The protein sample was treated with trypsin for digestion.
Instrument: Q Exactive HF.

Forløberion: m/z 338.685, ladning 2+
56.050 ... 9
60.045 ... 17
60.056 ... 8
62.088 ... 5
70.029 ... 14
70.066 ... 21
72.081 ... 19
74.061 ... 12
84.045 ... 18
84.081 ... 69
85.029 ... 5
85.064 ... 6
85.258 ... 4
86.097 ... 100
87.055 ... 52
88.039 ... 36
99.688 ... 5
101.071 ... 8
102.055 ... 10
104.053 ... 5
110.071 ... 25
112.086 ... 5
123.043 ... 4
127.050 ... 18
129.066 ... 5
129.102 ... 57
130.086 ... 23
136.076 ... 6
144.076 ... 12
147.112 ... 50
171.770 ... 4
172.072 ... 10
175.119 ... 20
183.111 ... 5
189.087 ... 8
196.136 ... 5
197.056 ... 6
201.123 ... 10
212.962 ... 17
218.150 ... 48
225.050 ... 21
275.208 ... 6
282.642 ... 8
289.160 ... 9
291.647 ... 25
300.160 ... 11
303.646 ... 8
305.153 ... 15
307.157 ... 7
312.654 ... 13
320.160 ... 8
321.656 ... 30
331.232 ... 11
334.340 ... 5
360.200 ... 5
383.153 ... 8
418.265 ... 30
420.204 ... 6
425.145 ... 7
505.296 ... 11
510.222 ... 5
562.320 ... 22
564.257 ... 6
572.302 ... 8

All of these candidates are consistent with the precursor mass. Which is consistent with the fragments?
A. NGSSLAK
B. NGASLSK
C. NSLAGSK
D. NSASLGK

It's A: NGSSLAK. Ion matches (b and y): 7 for A, 4 for B, 2 for C and 2 for D.

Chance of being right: 99%
Peak identities: 60.045 (S immonium), 84.081 (K-NH3 immonium), 86.097 (L/I immonium), 87.055 (a1), 129.102 (y1-H2O), 130.086 (y1-NH3), 144.076 (a2), 147.112 (y1), 172.072 (b2), 201.123 (y2-NH3), 218.150 (y2), 331.232 (y3), 418.265 (y4), 505.296 (y5), 562.320 (y6)